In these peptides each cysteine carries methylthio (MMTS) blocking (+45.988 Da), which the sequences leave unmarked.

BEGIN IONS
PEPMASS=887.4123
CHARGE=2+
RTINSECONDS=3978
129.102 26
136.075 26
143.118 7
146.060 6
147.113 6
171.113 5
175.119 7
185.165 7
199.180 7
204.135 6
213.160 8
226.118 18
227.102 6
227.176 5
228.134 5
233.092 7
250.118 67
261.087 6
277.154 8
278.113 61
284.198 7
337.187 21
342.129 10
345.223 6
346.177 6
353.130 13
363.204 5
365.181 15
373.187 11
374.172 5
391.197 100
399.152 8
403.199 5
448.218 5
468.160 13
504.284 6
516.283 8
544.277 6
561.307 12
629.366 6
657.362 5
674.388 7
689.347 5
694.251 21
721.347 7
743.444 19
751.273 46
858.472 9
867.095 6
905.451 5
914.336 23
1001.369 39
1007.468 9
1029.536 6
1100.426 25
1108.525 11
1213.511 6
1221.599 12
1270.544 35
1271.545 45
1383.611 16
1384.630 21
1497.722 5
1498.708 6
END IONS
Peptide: NYLIGLVSYGPEDCGK (99%)
Formula: C78H120N18O25S2
Theoretical neutral mass: 1772.8113 Da
Explained intensity: 75%
Backbone bonds with an ion: 13 of 15
Ions assigned: 129.102 y1-H2O | 136.075 Imm-Y | 143.118 internal-IG-CO | 147.113 y1 | 171.113 internal-IG | 185.165 internal-LV-CO | 199.180 internal-LI-CO | 204.135 y2 | 213.160 internal-LV | 227.102 internal-PE | 227.176 internal-LI | 250.118 a2 | 261.087 b2-NH3 | 277.154 internal-YL | 278.113 b2 | 284.198 internal-LIG | 342.129 internal-PED | 353.130 y3 | 363.204 a3 | 373.187 b3-H2O | 374.172 b3-NH3 | 391.197 b3 | 399.152 internal-GPED | 468.160 y4 | 504.284 b4 | 544.277 b5-NH3 | 561.307 b5 | 657.362 b6-NH3 | 674.388 b6 | 694.251 y6 | 751.273 y7 | 914.336 y8 | 1001.369 y9 | 1100.426 y10 | 1213.511 y11 | 1270.544 y12 | 1271.545 y12+i | 1383.611 y13

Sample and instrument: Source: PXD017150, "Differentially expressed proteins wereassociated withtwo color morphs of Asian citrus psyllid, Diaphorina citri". Sample species: Diaphorina citri. The enzyme used for digestion was trypsin. Tandem mass spectra were obtained on Q Exactive.